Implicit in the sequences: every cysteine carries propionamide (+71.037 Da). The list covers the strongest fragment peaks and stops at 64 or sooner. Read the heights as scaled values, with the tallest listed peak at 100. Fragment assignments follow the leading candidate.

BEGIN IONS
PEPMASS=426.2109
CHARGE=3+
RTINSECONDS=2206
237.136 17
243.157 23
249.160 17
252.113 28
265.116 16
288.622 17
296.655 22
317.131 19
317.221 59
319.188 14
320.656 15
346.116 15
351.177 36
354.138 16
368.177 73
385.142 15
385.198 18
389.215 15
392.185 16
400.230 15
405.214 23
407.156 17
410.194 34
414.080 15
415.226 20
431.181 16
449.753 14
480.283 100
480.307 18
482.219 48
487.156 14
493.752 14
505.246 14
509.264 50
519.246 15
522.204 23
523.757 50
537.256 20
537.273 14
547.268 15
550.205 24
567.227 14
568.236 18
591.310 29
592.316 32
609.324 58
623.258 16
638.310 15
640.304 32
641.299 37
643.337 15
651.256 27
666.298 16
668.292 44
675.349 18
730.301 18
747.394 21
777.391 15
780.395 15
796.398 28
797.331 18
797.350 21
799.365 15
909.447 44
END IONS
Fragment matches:
* 317.22 = y3
* 480.28 = y4
* 609.32 = y5
* 909.45 = y7
* 523.76 = y8 2+
* 368.18 = b3
* 482.22 = b4
* 668.29 = b5
* 797.33 = b6
* 537.26 = b8 2+
* 591.31 = y5-H2O
* 296.66 = y5-NH3 2+
* 777.39 = y6-H2O
* 640.30 = a5
* 351.18 = int. VHN
Hits:
- MVHNWEYLGK (confidence 0.99)
Modifications: none | Molecular formula: C59H85N15O15S | Monoisotopic mass: 1275.6070 Da | Bonds covered: 7 of 9 | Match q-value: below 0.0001 | Protein: V-type proton ATPase subunit H (ATP6V1H, Q9UI12) | Peptide ends: one end was not made by the enzyme

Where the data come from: Sample: Homo sapiens. Sample conditions: material: cerebral cortex; clinical group: chronic traumatic encephalopathy; extract: sarkosyl-insoluble fraction. Proteins were subjected to digestion with trypsin. Spectrometer: timsTOF Pro.